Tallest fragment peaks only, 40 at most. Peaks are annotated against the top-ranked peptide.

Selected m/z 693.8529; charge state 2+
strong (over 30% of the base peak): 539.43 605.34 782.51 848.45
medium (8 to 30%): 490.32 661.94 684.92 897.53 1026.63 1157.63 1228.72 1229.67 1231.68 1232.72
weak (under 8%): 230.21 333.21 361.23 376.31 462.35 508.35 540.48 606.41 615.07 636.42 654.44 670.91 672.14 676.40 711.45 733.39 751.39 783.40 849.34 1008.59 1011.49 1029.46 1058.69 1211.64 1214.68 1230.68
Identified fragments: a1 at 333.21 | b1 at 361.23 | y1 at 376.31 | a2 at 462.35 | b2 at 490.32 | y2 at 539.43 | y2 M+1 at 540.48 | b3 at 605.34 | b3 M+1 at 606.41 | y3-H2O at 636.42 | y3 at 654.44 | b4 at 676.40 | prec-H2O²⁺ at 684.92 | y4 at 711.45 | b5 at 733.39 | y5 at 782.51 | y5 M+1 at 783.40 | b6 at 848.45 | b6 M+1 at 849.34 | y6 at 897.53 | y7-H2O at 1008.59 | b7 at 1011.49 | y7 at 1026.63
Call: [+229.1629]-MEDAGDYK[+229.1629]
Estimated confidence: 0.99
Chemical formula: C54[13C]8H97N11[15N]2O20S; Theoretical neutral mass: 1385.6903 Da; Explained intensity: 79%; Bond coverage: 7 of 7; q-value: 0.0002; Protein match: SLAM family member 5 (CD84, Q9UIB8); Protein's organism: Homo sapiens; Measured neutral mass: 1385.691 Da; Residues the ladder does not order: none

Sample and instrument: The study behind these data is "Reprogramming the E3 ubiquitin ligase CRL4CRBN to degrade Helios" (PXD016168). The origin of the sample is Homo sapiens. Experimental condition: run type: fraction series; strain: Jurkat; material: cells; health: T-cell acute lymphoblastic leukemia cell line; time: 4 hours; tmt channels: vehicle (DMSO) x3, ALV1 1 µM, ALV2 1 µM; fraction: 18. Proteins were subjected to digestion with trypsin. Fragmentation by CID; spectra measured on Orbitrap Fusion Lumos. Fragment m/z values are accurate only to about 0.5.